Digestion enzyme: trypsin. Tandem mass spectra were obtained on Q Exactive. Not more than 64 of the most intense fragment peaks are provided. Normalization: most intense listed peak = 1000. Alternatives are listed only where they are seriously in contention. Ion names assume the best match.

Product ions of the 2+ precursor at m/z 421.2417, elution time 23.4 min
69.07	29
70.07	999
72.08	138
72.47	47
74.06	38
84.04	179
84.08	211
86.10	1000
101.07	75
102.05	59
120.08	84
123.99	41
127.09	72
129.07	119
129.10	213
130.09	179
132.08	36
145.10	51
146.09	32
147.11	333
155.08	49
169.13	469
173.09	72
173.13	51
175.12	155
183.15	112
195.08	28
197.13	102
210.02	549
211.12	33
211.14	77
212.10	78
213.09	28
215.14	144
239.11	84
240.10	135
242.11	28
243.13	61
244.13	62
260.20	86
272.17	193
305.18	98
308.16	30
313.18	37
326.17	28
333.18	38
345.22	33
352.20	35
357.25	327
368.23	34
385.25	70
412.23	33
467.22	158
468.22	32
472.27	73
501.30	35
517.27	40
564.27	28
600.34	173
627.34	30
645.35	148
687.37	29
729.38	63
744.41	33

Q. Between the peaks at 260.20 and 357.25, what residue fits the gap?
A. The gap comes to 97.05. The residue that fits is proline (P), residue mass 97.05.

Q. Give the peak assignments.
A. 147.11 (y1 +K); 260.20 (y2 +L); 357.25 (y3 +P); 472.27 (y4 +D); 129.10 (y1-H2O); 130.09 (y1-NH3); 239.11 (b2-H2O); 240.10 (b2-NH3); 352.20 (b3-H2O); 467.22 (b4-H2O); 468.22 (b4-NH3); 564.27 (b5-H2O); 101.07 (a1); 412.23 (parent-H2O²⁺); 183.15 (int PL-CO); 211.14 (int PL); 213.09 (int DP); 326.17 (int IDP); 70.07 (imm. P); 84.04 (imm. Q-NH3); 84.08 (imm. K-NH3); 86.10 (imm. L/I)

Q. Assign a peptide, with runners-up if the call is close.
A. QQIDPLK
Assignment confidence: 98%

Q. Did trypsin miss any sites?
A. No site was missed.

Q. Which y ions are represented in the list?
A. y1, y2, y3 and y4.